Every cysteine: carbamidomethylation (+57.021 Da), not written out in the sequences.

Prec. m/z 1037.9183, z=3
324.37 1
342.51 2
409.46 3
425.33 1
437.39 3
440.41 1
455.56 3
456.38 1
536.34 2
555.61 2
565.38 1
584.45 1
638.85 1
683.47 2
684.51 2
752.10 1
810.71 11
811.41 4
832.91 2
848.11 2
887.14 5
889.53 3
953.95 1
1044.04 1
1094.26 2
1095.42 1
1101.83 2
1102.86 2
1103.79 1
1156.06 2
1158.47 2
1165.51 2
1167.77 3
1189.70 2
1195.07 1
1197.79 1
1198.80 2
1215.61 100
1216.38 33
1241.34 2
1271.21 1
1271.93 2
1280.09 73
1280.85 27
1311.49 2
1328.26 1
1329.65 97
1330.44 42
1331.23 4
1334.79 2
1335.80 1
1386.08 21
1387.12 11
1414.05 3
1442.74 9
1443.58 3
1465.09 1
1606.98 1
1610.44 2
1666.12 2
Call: EVLIVEPEALELLAQEALSDVSHLLRPK [good]
Chemical formula: C140H235N35O44
Monoisotopic mass: 3110.7227 Da
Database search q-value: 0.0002
Protein: Fumarate hydratase class I (B9G79_08370, A0A1Z3N817)
Position in protein: 35-62
Measured neutral mass: 3110.733 Da
Peak annotations: b4-H2O+ = 437.39; b5-H2O+ = 536.34; b6+ = 683.47; y22+++ = 810.71; y15++ = 832.91; y22++ = 1215.61; y23++ = 1280.09; y24++ = 1329.65; y25++ = 1386.08; y26++ = 1442.74

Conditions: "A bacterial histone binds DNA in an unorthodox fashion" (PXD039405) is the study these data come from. Sample details: organism: Bdellovibrio bacteriovorus; material: cells; extract: sucrose gradient top fraction (soluble cytosolic proteins); method: LTQ Orbitrap Velos, CID, 120 min stepped gradient. Peptides were generated by digestion with trypsin. Note that fragmentation was by CID. The fragment scans are low resolution (about ±0.5 m/z).